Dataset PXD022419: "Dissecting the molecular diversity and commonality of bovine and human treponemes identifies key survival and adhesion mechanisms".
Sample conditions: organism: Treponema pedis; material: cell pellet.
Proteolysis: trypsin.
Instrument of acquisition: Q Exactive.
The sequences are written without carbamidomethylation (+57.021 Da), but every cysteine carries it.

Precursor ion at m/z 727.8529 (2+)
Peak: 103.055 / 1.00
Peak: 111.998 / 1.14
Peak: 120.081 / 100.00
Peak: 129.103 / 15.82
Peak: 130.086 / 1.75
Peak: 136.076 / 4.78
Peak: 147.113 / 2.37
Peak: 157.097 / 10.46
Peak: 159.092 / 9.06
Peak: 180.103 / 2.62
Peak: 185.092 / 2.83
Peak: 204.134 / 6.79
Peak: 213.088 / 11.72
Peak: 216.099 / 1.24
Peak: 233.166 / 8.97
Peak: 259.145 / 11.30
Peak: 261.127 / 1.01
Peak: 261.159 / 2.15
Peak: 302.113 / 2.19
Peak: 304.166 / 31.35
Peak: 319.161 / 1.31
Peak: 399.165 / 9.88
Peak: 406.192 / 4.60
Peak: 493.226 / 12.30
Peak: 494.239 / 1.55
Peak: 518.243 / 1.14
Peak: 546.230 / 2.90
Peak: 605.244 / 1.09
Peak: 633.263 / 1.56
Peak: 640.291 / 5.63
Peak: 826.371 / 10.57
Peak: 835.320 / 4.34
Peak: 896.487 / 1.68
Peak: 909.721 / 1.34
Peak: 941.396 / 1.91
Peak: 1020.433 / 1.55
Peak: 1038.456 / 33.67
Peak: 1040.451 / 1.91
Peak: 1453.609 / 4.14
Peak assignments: 147.113 is y1; 204.134 is y2; 319.161 is y3; 406.192 is y4; 493.226 is y5; 640.291 is y6; 826.371 is y7; 941.396 is y8; 1038.456 is y9; 157.097 is b2; 304.166 is b3; 130.086 is y1-NH3; 1020.433 is y9-H2O; 129.103 is a2; 185.092 is internal PD-CO; 213.088 is internal PD; 233.166 is internal FI-CO; 261.159 is internal FI; 302.113 is internal DW; 399.165 is internal PDW; 633.263 is internal PDWFS; 120.081 is immonium F; 159.092 is immonium W
Peptide matches:
- GVFIPDWFSSDGK (confidence 99%)
PTMs: none
Formula: C69H95N15O20
Monoisotopic mass: 1453.6878 Da
Share of listed intensity explained: 87%
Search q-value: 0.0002
Measured neutral mass: 1453.691 Da